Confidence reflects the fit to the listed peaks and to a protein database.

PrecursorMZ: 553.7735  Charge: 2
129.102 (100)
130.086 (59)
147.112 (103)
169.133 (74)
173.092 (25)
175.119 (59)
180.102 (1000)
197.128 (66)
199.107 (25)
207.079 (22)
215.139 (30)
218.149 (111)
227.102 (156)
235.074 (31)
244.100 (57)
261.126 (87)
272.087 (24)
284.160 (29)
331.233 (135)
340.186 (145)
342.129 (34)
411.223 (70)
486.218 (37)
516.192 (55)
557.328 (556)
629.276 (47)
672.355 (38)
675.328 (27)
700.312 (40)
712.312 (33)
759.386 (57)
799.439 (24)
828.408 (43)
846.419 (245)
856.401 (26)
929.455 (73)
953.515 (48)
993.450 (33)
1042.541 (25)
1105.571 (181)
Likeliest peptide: LM[Oxidation]SSDPELAK
Certainty: 99%
Modified residues: oxidation on M2
Formula: C46H79N11O18S
Monoisotopic mass: 1105.5325 Da
Mass error: -0.1 ppm
Share of listed intensity explained: 51%
Cleavages seen: 8 of 9
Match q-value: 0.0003
Order not shown by the fragments: P6-E7
Fragment annotation: y(1) at 147.112, y(2) at 218.149, y(3) at 331.233, y(5) at 557.328, y(6) at 672.355, y(7) at 759.386, y(8) at 846.419, y(9) at 993.450, b(2) at 261.126, y(1)-H2O at 129.102, y(1)-NH3 at 130.086, y(8)-H2O at 828.408, y(9)-CH4SO at 929.455, b(2)-CH4SO at 197.128, b(3)-CH4SO at 284.160, b(5)-CH4SO at 486.218, b(7)-CH4SO at 712.312, int PEL at 340.186, int DPE at 342.129, int PELA at 411.223

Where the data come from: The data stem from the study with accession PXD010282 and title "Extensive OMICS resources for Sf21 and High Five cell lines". Species listed for the study: Spodoptera frugiperda and Trichoplusia ni. Proteins were proteolysed with trypsin. The software merged each recognised isotope cluster into one peak at charge 1.